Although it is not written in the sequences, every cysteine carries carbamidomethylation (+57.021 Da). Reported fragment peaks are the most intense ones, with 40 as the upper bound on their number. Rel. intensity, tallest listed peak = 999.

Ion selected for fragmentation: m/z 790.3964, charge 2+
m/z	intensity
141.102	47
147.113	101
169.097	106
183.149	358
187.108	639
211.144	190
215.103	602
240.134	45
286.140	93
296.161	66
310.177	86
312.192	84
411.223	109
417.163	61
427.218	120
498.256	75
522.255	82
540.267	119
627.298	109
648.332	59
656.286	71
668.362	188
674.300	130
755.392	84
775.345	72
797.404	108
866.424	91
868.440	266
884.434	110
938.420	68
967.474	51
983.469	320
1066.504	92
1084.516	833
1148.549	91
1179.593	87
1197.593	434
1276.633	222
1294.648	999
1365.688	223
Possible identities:
1. DVAPLTDAEKETYK [99%]
Modified residues: none
Chemical formula: C69H110N16O26
Bond coverage: 12 of 13
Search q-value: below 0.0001
Order not fixed by the main ion series: D1-V2
Matched peaks:
147.113: y1 +K
310.177: y2 +Y
411.223: y3 +T
540.267: y4 +E
668.362: y5 +K
797.404: y6 +E
868.440: y7 +A
983.469: y8 +D
1084.516: y9 +T
1197.593: y10 +L
1294.648: y11 +P
1365.688: y12 +A
215.103: b2 +DV
286.140: b3 +A
522.255: y4-H2O
1066.504: y9-H2O
1179.593: y10-H2O
1276.633: y11-H2O
627.298: b12-NH3(2+)
187.108: a2
141.102: AP-CO internal
169.097: AP internal
183.149: PL-CO internal
211.144: PL internal
312.192: PLT internal
417.163: TDAE internal
427.218: PLTD internal
498.256: PLTDA internal

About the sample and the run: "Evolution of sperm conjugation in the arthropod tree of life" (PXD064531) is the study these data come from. Digested with trypsin. Tandem mass spectra were obtained on Orbitrap Fusion Lumos.